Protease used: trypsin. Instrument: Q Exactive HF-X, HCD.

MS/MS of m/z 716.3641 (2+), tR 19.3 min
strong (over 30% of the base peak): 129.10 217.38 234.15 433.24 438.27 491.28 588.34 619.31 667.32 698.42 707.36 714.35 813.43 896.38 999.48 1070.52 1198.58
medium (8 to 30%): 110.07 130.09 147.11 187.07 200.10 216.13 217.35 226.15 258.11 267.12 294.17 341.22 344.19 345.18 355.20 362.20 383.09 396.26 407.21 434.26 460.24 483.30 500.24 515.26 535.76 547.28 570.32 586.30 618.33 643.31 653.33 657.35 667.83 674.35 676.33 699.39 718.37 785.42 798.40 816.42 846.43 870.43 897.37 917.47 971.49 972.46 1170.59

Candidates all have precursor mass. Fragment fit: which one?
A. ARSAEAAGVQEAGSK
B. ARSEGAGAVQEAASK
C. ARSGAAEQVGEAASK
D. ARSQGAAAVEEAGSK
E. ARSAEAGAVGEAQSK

ARSAEAGAVGEAQSK (E).

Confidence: 0.99
Fragment ions:
- y(1)-H2O, 129.10
- y(1)-NH3, 130.09
- y(1), 147.11
- internal GE, 187.07
- internal AQ, 200.10
- y(2)-H2O, 216.13
- y(2), 234.15
- internal EAG, 258.11
- y(3)-H2O, 344.19
- y(3)-NH3, 345.18
- y(3), 362.20
- b(9) 2+, 407.21
- y(4), 433.24
- b(11) 2+, 500.24
- b(5), 515.26
- b(12) 2+, 535.76
- b(6), 586.30
- y(6), 619.31
- b(7), 643.31
- parent-H2O 2+, 707.36
- b(8), 714.35
- y(7), 718.37
- a(9), 785.42
- b(9), 813.43
- y(9), 846.43
- b(10), 870.43
- y(10), 917.47
- a(11), 971.49
- b(11), 999.48
- b(12), 1070.52
- b(13), 1198.58